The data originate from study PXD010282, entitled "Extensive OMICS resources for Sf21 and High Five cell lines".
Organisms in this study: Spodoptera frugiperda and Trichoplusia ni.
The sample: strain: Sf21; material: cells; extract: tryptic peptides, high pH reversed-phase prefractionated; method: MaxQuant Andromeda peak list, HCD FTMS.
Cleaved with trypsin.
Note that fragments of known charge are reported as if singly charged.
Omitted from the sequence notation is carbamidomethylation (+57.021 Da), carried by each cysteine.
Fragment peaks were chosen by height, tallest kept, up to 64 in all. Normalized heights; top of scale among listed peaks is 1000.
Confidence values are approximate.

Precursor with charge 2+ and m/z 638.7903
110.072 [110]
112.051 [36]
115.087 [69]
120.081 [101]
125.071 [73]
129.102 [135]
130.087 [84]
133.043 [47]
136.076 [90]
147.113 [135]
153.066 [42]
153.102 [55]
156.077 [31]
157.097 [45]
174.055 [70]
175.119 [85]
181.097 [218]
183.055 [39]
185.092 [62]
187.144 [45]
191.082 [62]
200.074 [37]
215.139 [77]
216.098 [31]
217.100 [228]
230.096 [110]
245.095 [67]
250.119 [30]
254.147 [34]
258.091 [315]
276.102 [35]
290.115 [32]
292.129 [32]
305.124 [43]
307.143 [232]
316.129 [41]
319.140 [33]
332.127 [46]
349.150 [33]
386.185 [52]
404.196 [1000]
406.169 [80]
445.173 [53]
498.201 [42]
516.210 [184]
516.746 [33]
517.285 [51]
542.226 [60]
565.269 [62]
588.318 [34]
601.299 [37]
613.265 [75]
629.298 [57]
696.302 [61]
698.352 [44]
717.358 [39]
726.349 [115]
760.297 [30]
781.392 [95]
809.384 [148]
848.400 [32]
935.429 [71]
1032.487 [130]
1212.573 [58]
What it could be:
1. M[Oxidation]PPSMEAIPCK (confidence 0.99)
Calculated monoisotopic mass: 1275.5662 Da
Precursor mass error: -0.1 ppm
Bond coverage: 10 of 10
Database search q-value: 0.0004
Measured neutral mass: 1275.566 Da
Peak identities: y_3 = 404.196, y_2 = 307.143, a_2 = 217.100, b_2-CH4SO = 181.097, internal PSMEA = 516.210, b_8-CH4SO = 809.384, y_1-H2O = 129.102, y_1 = 147.113, y_9 = 1032.487, y_1-NH3 = 130.087, internal PPSMEA = 613.265, y_8 = 935.429, b_2 = 245.095, y_10^2 = 565.269, b_7-CH4SO = 696.302, internal PPSME = 542.226, internal PSMEAI = 629.298, internal PSME = 445.173, y_3-H2O = 386.185, y_4 = 517.285, immonium C(cam) = 133.043, internal MEA = 332.127, y_6 = 717.358, y_5 = 588.318, y_9^2 = 516.746, y_7 = 848.400, y_2-NH3 = 290.115, b_7 = 760.297